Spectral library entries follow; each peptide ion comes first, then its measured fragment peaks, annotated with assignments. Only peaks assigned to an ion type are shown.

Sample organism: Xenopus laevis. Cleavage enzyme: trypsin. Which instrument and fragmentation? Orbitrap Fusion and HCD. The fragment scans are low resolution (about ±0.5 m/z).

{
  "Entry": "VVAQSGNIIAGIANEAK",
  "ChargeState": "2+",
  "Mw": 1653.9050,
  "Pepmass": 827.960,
  "peaks": [[1457.77,102,"y15 M+1"],[1456.68,112,"y15"],[1258.60,725,"y13 M+1"],[1257.60,999,"y13"],[1171.51,206,"y12 M+1"],[1170.69,285,"y12"],[999.49,230,"y10"],[887.49,362,"y9 M+1"],[886.43,653,"y9"],[774.38,269,"y8 M+1"],[773.38,748,"y8"],[703.32,172,"y7 M+1"],[702.32,359,"y7"],[645.32,86,"y6"],[629.48,234,"y13^2+"],[532.30,344,"y5"],[485.32,133,"b5"],[461.18,180,"y4"],[398.19,176,"b4"],[380.16,105,"b4-18"],[370.20,149,"a4"],[347.21,98,"y3"],[270.18,197,"b3"],[199.12,529,"b2"],[171.07,421,"a2"],[129.05,243,"y1-18"]]
}
Confidence in the match: 0.99

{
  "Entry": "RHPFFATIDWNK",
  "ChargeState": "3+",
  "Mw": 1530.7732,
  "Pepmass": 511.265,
  "peaks": [[1141.51,47,"y9"],[1086.54,26,"b9 M+1"],[1085.49,75,"b9"],[994.45,90,"y8"],[857.36,119,"b7"],[847.38,165,"y7"],[685.25,177,"b5"],[675.40,174,"y5"],[657.25,165,"y5-18"],[562.19,328,"y4"],[538.27,427,"b4"],[420.20,134,"b7-18^2+"],[378.67,142,"b6^2+"],[343.20,258,"b5^2+"],[294.12,776,"b2"],[269.54,269,"b4^2+"],[261.18,383,"y2"],[244.09,244,"y2-17"],[159.06,436,"W immonium"],[147.07,657,"y1"],[129.09,999,"a1 or y1-18"]]
}
Confidence in the match: 0.99